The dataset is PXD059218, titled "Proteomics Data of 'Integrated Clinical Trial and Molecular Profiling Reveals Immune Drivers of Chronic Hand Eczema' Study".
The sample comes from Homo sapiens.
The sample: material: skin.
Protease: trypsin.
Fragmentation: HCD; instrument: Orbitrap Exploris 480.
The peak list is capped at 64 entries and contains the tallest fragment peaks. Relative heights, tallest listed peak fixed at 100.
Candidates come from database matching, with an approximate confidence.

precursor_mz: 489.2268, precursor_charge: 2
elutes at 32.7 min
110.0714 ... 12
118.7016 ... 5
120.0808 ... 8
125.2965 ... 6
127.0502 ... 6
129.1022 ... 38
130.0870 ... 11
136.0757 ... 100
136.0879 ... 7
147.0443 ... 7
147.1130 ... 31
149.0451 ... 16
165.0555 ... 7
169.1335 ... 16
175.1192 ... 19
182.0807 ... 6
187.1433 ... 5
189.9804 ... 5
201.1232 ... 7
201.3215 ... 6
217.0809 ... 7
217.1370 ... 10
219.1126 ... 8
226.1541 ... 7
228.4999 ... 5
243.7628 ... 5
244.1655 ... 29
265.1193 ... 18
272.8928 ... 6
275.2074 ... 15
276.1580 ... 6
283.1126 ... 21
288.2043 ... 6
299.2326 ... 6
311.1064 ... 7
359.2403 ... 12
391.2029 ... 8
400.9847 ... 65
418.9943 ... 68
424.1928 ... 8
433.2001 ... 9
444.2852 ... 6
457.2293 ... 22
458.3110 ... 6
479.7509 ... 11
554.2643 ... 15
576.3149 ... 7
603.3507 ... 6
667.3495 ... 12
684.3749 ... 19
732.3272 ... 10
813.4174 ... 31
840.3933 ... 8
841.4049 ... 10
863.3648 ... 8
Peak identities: 147.1130 -> y1, 244.1655 -> y2, 391.2029 -> y3, 554.2643 -> y4, 667.3495 -> y5, 311.1064 -> b2, 424.1928 -> b3, 129.1022 -> y1-H2O, 130.0870 -> y1-NH3, 226.1541 -> y2-H2O, 603.3507 -> y5-CH4SO, 283.1126 -> a2, 457.2293 -> p-CH4SO²⁺, 136.0757 -> imm Y
Possible identities:
1. M(ox)YLYM(ox)PK | 99%
PTMs: oxidation on M1 and oxidation on M5
Chemical formula: C45H68N8O12S2
Matched intensity: 39%
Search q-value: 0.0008
Species: Homo sapiens
Observed mass: 976.439 Da